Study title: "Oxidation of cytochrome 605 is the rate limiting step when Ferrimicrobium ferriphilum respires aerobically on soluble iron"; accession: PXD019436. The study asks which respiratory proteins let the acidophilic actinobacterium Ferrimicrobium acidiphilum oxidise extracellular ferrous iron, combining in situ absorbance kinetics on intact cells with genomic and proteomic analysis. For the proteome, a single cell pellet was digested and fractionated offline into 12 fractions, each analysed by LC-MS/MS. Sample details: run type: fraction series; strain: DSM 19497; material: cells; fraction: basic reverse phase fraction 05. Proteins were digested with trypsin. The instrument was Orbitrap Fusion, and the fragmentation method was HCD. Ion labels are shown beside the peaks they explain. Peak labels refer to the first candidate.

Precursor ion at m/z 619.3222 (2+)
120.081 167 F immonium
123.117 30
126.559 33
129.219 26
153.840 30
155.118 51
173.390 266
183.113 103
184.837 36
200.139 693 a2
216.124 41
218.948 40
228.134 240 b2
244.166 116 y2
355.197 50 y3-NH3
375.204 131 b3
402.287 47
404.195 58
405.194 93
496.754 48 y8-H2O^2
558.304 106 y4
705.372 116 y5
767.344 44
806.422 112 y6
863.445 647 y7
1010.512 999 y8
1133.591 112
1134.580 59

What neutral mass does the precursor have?
The calculation (m/z − 1.00728) × 2 returns 1236.630 Da.

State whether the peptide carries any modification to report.
No reportable modification.

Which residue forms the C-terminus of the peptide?
Lysine, i.e. K.

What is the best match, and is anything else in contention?
NLFGTFWQPK, 0.99

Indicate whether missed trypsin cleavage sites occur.
No missed sites.

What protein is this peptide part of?
3-dehydroquinate synthase (aroB, A0A0D8FR81), residues 163 to 172.